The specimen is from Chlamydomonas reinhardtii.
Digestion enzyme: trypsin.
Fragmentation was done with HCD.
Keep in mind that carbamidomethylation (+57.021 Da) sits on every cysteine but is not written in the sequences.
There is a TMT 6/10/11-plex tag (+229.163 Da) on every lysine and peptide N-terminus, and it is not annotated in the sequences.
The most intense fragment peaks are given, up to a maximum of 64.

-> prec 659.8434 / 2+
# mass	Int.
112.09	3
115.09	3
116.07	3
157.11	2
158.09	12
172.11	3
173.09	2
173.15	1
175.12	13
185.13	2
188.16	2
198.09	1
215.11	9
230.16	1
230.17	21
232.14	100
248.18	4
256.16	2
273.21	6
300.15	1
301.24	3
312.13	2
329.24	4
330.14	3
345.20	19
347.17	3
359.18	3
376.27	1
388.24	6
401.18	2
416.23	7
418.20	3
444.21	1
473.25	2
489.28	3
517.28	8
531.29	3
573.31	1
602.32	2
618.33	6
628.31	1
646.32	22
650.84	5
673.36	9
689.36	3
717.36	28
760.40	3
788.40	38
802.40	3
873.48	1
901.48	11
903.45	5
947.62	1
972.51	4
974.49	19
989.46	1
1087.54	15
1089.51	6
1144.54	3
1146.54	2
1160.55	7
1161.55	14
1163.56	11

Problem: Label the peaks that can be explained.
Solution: 175.12 (y1), 232.14 (y2), 347.17 (y3), 418.20 (y4), 531.29 (y5), 602.32 (y6), 673.36 (y7), 802.40 (y8), 903.45 (y9), 974.49 (y10), 345.20 (b1), 416.23 (b2), 517.28 (b3), 646.32 (b4), 717.36 (b5), 788.40 (b6), 901.48 (b7), 972.51 (b8), 1087.54 (b9), 157.11 (y1-H2O), 158.09 (y1-NH3), 215.11 (y2-NH3), 330.14 (y3-NH3), 401.18 (y4-NH3), 628.31 (b4-H2O), 388.24 (a2), 489.28 (a3), 618.33 (a4), 689.36 (a5), 760.40 (a6), 873.48 (a7), 650.84 (precursor-H2O^2+), 173.09 (AT internal), 185.13 (AL internal), 256.16 (AAL internal), 300.15 (LAD internal), 112.09 (imm. R-NH3), 230.17 (tag ion)

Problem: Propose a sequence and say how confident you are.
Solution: DATEAALADGR
Posterior probability: 0.99

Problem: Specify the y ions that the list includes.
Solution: y1, y2, y3, y4, y5, y6, y7, y8, y9 and y10.